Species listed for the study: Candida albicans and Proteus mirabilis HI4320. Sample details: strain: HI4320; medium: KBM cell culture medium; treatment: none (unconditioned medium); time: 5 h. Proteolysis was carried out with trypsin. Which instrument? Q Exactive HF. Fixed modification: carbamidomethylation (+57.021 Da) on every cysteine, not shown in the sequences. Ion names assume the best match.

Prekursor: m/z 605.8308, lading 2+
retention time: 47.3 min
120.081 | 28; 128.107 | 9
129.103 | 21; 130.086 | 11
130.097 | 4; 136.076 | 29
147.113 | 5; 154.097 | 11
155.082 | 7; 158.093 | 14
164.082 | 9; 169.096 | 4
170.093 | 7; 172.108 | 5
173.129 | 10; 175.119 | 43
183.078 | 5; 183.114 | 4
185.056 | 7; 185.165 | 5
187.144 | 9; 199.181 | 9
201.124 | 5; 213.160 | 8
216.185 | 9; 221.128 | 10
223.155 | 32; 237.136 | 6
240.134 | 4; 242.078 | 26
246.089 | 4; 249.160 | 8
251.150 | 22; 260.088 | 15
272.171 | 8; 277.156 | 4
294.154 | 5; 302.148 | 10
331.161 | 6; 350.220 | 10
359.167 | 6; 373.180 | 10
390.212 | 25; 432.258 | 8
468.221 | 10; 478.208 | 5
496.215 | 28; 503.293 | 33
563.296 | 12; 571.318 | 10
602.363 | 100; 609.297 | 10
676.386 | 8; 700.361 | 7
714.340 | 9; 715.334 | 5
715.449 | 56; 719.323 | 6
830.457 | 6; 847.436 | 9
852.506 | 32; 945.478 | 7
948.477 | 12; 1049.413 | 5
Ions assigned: y(1)-NH3 = 158.093; y(1) = 175.119; b(2)-H2O = 185.056; int(IV-CO) = 185.165; int(IV) = 213.160; int(HI-CO) = 223.155; int(VH) = 237.136; b(3)-H2O = 242.078; int(HI) = 251.150; b(3) = 260.088; int(GVH) = 294.154; y(3)-NH3 = 302.148; int(VHI) = 350.220; y(4)-NH3 = 373.180; y(4) = 390.212; a(5) = 468.221; b(5)-H2O = 478.208; b(5) = 496.215; y(5) = 503.293; y(6) = 602.363; b(6) = 609.297; y(7) = 715.449; y(8) = 852.506
Candidate: N(deam)SGVHIVLASGR
Est. probability: 0.98
Other contenders: -
Elemental formula: C51H87N17O17
Calculated mass: 1209.6466 Da
Precursor error: +0.4 ppm
Protein: Phosphatase (yidA, B4EYB2)
Residues: 34-45
Observed mass: 1209.647 Da